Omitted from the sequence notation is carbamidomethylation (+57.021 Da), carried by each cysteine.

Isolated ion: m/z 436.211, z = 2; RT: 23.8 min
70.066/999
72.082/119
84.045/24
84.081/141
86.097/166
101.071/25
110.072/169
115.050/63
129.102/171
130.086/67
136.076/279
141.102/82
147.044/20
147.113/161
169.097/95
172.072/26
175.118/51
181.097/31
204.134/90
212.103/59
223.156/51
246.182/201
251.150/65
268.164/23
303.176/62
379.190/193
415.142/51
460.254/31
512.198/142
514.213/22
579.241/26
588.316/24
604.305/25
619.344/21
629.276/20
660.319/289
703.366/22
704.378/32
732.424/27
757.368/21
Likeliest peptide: GGPPSDDVK (0.98)
Formula: C36H58N10O15
Protein match: RL12, ribosomal protein 11 60S large ribosomal subunit (RL12, B8BTS3)
Measured neutral mass: 870.407 Da
Stretches of unproven order: P4-D7
Peaks accounted for: 70.066: P immonium; 72.082: V immonium; 84.081: K-NH3 immonium; 115.050: b2; 129.102: y1-H2O; 130.086: y1-NH3; 147.113: y1; 212.103: b3; 246.182: y2; 379.190: y7(2+); 512.198: internal PPSDD; 514.213: internal PSDDV; 660.319: y6; 757.368: y7

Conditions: Recorded for this sample: organism: Thalassiosira pseudonana; strain: CCMP1335; material: whole cells; treatment: zinc added (no cobalt); time: log phase; medium: EDTA-buffered trace metal seawater medium. Digestion of the proteins employed trypsin. Which instrument? Q Exactive.